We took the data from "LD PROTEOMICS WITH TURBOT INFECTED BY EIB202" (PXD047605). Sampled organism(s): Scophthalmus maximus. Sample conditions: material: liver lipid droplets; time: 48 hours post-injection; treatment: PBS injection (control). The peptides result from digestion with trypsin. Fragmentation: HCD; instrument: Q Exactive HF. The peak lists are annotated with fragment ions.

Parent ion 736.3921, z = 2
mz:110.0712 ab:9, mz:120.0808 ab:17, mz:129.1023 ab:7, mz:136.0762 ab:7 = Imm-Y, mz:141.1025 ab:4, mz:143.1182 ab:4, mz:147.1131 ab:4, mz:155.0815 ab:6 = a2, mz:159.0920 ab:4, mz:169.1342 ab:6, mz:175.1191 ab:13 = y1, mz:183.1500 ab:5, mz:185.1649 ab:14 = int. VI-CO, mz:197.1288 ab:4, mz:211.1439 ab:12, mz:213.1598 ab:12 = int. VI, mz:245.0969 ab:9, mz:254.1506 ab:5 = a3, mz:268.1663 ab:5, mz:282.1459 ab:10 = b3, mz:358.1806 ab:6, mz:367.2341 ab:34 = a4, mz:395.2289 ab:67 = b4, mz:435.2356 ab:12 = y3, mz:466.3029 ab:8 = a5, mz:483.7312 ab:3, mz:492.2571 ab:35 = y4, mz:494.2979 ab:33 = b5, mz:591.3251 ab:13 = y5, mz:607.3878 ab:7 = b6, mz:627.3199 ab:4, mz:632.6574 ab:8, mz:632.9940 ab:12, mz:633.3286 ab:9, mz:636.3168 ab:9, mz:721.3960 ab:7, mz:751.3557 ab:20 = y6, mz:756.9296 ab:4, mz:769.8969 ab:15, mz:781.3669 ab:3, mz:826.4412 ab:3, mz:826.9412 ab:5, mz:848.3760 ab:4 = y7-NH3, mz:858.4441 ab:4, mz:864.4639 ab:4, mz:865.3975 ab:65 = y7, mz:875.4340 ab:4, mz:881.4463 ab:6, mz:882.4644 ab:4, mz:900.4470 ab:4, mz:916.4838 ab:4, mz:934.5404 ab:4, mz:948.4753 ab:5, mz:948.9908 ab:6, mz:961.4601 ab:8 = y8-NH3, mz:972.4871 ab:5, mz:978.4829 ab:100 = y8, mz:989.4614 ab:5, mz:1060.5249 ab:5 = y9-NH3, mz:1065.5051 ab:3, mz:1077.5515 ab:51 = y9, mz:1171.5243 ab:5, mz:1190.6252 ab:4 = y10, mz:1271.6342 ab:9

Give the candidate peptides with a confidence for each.
(-17.03)-QAVIVLNC(+57.02)VGPYR, 99%

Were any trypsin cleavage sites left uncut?
No, none.

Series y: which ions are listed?
y1, y3, y4, y5, y6, y7, y8, y9 and y10.

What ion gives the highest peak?
m/z 978.4829 = y8; the last 8 residues (LNCVGPYR), charge 1+.

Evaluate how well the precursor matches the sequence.
The error is +2.9 ppm relative to the theoretical m/z of 736.3899.